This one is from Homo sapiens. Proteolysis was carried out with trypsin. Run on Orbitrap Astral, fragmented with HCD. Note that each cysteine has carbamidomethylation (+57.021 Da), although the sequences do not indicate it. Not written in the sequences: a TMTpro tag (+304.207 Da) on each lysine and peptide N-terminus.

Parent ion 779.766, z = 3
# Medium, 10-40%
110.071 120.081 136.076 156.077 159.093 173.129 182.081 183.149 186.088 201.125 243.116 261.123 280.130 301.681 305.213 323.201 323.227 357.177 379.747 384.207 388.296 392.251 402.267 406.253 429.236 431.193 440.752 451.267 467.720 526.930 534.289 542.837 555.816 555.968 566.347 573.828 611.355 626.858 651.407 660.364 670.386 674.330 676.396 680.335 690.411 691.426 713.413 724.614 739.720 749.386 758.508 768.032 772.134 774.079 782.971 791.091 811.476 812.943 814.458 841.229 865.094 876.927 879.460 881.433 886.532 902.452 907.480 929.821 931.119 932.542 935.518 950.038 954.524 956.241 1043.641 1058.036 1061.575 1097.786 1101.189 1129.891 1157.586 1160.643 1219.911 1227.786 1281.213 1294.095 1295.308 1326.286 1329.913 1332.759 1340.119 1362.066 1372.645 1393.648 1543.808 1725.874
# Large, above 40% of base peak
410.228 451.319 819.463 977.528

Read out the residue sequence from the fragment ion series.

The precursor appears at m/z 779.766 with charge 3+; its neutral mass is 2336.276 Da.

y series, read from the C-terminus, starting from water plus a proton (19.018):
y1 451.319: +432.301 = K(+304.21)
y2 566.347: +115.028 = D
y3 713.413: +147.066 = F
y4 814.458: +101.045 = T
y5 977.528: +163.070 = Y
From the last y ion to the intact peptide (MH+): 1359.76 = a stretch of undetermined residues

b series, read from the N-terminus, beginning at a proton (1.007):
b1 392.251: +391.244 = S with the terminal +304.21
b 690.411: +298.160 = a stretch of undetermined residues
b 819.463: +129.052 = E
b 932.542: +113.079 = L/I
b 1061.575: +129.033 = E
b 1160.643: +99.068 = V

Between the cleavages of b 1160.643 and y 977.528, by the precursor mass: 200.12 = a gap that may be L/I + S, or T + V (this step gives no order)

What the steps support is S[298.160 Da]ELEV[200.12 Da]YTFDK; they leave the rest open. Leu and Ile weigh the same, so both are written L.

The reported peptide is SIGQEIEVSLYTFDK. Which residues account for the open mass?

IGQ weighs 298.164, for the gap of 298.160.
SL weighs 200.116, for the gap of 200.12.
Whole peptide: calculated 2336.276 Da, measured 2336.276.

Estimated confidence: 0.99
Peak identities: 451.319 -> y1, 566.347 -> y2, 713.413 -> y3, 814.458 -> y4, 977.528 -> y5, 392.251 -> b1, 690.411 -> b4, 819.463 -> b5, 932.542 -> b6, 1061.575 -> b7, 1160.643 -> b8, 879.460 -> y12-H2O++, 774.079 -> parent-NH3+++, 429.236 -> int(IEVS), 120.081 -> immonium F, 136.076 -> immonium Y, 305.213 -> cleaved tag